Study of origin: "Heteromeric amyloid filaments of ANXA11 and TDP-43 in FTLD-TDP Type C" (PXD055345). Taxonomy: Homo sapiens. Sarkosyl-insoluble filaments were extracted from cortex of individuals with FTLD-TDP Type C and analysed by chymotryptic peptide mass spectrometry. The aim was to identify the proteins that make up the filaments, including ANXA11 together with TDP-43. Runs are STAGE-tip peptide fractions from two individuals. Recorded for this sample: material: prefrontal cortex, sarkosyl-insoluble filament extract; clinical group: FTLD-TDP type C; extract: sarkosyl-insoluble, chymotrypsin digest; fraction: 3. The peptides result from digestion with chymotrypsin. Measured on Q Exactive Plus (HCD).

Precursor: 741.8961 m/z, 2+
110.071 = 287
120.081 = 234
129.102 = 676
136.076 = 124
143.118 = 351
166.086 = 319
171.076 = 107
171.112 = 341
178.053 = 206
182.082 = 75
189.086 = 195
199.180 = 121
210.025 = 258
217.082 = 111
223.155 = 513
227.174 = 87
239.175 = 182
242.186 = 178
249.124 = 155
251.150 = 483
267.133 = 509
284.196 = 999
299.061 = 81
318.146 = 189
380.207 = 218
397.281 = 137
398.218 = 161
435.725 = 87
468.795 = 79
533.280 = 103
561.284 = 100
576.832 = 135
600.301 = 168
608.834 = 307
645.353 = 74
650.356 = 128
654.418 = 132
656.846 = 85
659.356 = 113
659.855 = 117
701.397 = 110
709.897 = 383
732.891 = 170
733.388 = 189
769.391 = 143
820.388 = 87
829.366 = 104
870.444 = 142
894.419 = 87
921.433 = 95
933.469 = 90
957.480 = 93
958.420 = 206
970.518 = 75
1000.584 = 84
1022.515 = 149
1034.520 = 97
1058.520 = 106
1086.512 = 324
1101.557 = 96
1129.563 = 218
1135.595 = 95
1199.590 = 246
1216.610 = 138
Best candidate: GLILKEKAM[+15.9949]TDTF (prob. 99%)
PTMs: oxidation on M9; Precursor error: -1.6 ppm; Matched intensity: 54%; Bonds covered: 8 of 12; Organism: Homo sapiens; Stretches of unproven order: G1-L2, K7-M9, T10-D11
Interpreted peaks:
  166.086 y1
  267.133 y2
  958.420 y8
  1086.512 y9
  1199.590 y10
  600.301 y10^2
  656.846 y11^2
  171.112 b2
  284.196 b3
  397.281 b4
  654.418 b6
  1000.584 b9
  608.834 b11^2
  659.356 b12^2
  249.124 y2-H2O
  894.419 y8-CH4SO
  1022.515 y9-CH4SO
  1135.595 y10-CH4SO
  650.356 b12-H2O^2
  143.118 a2
  709.897 precursor-CH4SO^2
  732.891 precursor-H2O^2
  733.388 precursor-NH3^2
  189.086 int. TD-CO
  199.180 int. LI-CO
  217.082 int. TD
  227.174 int. LI
  242.186 int. LK
  120.081 imm(F)
  659.855 b12^2 13C